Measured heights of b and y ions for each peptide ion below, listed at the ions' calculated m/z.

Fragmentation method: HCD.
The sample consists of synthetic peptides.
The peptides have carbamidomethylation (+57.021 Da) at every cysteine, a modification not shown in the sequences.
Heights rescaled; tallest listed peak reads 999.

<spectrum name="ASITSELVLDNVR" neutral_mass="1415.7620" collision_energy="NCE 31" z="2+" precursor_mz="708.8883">
<mz_array>159.0764 175.1190 272.1605 274.1874 373.2082 388.2303 503.2572 589.2828 616.3413 702.3668 715.4097 801.4352 828.4938 957.5364 1044.5684 1145.6161 1258.7002 1345.7322</mz_array>
<intensity_array>120 140 100 50 280 370 480 80 879 40 979 30 849 480 999 909 40 20</intensity_array>
<ann>"b2" "y1" "b3" "y2" "b4" "y3" "y4" "b6" "y5" "b7" "y6" "b8" "y7" "y8" "y9" "y10" "y11" "y12"</ann>
</spectrum>

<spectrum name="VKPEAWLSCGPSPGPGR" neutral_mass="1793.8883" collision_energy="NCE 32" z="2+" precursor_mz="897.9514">
<mz_array>175.1190 228.1707 232.1404 329.1932 386.2146 483.2674 486.2218 525.3031 570.2994 635.8035 667.3522 671.3221 711.3824 724.3737 784.3698 824.4665 848.4172 884.4043 971.4363 1084.5204 1128.5507 1270.5997 1312.6354 1341.6368 1470.6794 1567.7322</mz_array>
<intensity_array>50 120 20 70 50 410 10 20 70 20 190 20 30 350 619 30 180 310 999 579 20 410 20 300 90 470</intensity_array>
<ann>"y1" "b2" "y2" "y3" "y4" "y5" "y10²⁺" "b5" "y6" "y12²⁺" "y7" "y13²⁺" "b6" "y8" "y15²⁺" "b7" "y16²⁺" "y9" "y10" "y11" "b10" "y12" "b12" "y13" "y14" "y15"</ann>
</spectrum>

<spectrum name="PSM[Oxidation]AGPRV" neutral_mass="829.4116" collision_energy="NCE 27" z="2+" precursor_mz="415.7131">
<mz_array>118.0863 185.0921 323.6707 332.1275 357.1736 367.1867 371.2401 403.1646 428.2616 460.1860 499.2987 646.3341 733.3661</mz_array>
<intensity_array>20 500 140 180 170 290 140 170 569 30 709 589 999</intensity_array>
<ann>"y1" "b2" "y6²⁺" "b3" "b7²⁺" "y7²⁺" "y3" "b4" "y4" "b5" "y5" "y6" "y7"</ann>
</spectrum>

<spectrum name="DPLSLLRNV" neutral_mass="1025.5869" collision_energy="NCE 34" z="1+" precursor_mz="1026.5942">
<mz_array>326.1711 388.2303 413.2031 526.2871 639.3712 795.4723 909.5153 911.5673</mz_array>
<intensity_array>10 10 30 20 20 30 20 999</intensity_array>
<ann>"b3" "y3" "b4" "b5" "b6" "b7" "b8" "y8"</ann>
</spectrum>

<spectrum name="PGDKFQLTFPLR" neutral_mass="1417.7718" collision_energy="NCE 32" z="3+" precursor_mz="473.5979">
<mz_array>155.0815 175.1190 193.1315 266.6657 270.1085 273.1396 288.2030 337.1689 385.2558 393.7109 398.2034 444.2347 517.7689 532.3242 545.2719 575.3426 632.8561 633.3719 661.3668 673.3304 746.4559 786.4145 874.5145 887.4622 1021.5829</mz_array>
<intensity_array>70 350 110 30 120 20 70 40 959 30 110 30 20 659 50 70 20 999 180 120 420 40 200 40 170</intensity_array>
<ann>"b2" "y1" "y3²⁺" "y4²⁺" "b3" "b5²⁺" "y2" "b6²⁺" "y3" "b7²⁺" "b4" "b8²⁺" "b9²⁺" "y4" "b5" "y9²⁺" "y10²⁺" "y5" "y11²⁺" "b6" "y6" "b7" "y7" "b8" "y8"</ann>
</spectrum>

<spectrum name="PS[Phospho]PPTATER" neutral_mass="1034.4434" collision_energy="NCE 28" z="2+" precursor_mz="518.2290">
<mz_array>175.1190 265.0584 304.1616 337.6770 386.2034 405.2092 476.2463 577.2940 674.3468 771.3995 938.3979</mz_array>
<intensity_array>40 480 10 30 999 40 50 80 739 689 60</intensity_array>
<ann>"y1" "b2" "y2" "y6²⁺" "y7²⁺" "y3" "y4" "y5" "y6" "y7" "y8"</ann>
</spectrum>

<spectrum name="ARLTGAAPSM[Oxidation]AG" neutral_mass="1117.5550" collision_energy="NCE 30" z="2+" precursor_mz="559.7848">
<mz_array>147.0764 294.1118 321.1901 369.7165 381.1439 413.2325 442.2773 478.1966 486.7502 499.2987 522.2687 549.2337 570.3358 641.3729 738.4257 825.4577 972.4931</mz_array>
<intensity_array>90 90 30 60 30 40 20 300 70 10 30 50 140 999 10 130 100</intensity_array>
<ann>"y2" "y3" "b7²⁺" "b8²⁺" "y4" "b9²⁺" "b4" "y5" "b10²⁺" "b5" "b11²⁺" "y6" "b6" "b7" "b8" "b9" "b10"</ann>
</spectrum>

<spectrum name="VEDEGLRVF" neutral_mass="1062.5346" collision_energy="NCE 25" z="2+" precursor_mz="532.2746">
<mz_array>166.0863 229.1183 265.1547 344.1452 400.2009 418.2191 421.2558 449.7351 473.1878 482.7404 534.3398 591.3613 720.4039 799.3945 835.4308 898.4629 964.4734</mz_array>
<intensity_array>80 410 30 110 40 10 80 30 40 20 40 240 170 60 999 40 250</intensity_array>
<ann>"y1" "b2" "y2" "b3" "b7²⁺" "y7²⁺" "y3" "b8²⁺" "b4" "y8²⁺" "y4" "y5" "y6" "b7" "y7" "b8" "y8"</ann>
</spectrum>

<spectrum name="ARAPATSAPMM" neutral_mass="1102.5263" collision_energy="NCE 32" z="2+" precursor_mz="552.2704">
<mz_array>150.0583 228.1455 281.0988 299.1826 328.1797 363.6983 378.1516 412.2247 449.1887 467.2725 568.3202 655.3522 726.3893 954.4825</mz_array>
<intensity_array>130 20 150 20 20 40 480 50 30 30 40 150 999 130</intensity_array>
<ann>"y1" "b2" "y2" "b3" "b7²⁺" "b8²⁺" "y3" "b9²⁺" "y4" "b5" "b6" "b7" "b8" "b10"</ann>
</spectrum>

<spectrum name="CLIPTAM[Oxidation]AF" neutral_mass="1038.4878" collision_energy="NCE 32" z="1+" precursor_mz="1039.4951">
<mz_array>274.1220 384.1588 387.2061 455.1959 556.2436 653.2963 656.3436 766.3804</mz_array>
<intensity_array>529 200 240 140 40 999 30 50</intensity_array>
<ann>"b2" "y3" "b3" "y4" "y5" "y6" "b6" "y7"</ann>
</spectrum>

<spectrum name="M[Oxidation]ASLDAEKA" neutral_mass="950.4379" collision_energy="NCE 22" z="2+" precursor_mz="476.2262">
<mz_array>218.1499 219.0798 306.1118 347.1925 367.1900 418.2296 419.1959 431.7024 533.2566 534.2228 605.2599 646.3406 733.3727 734.3026 804.4098 862.3975</mz_array>
<intensity_array>320 949 170 130 20 320 30 180 430 140 60 350 999 130 210 10</intensity_array>
<ann>"y2" "b2" "b3" "y3" "y7²⁺" "y4" "b4" "b8²⁺" "y5" "b5" "b6" "y6" "y7" "b7" "y8" "b8"</ann>
</spectrum>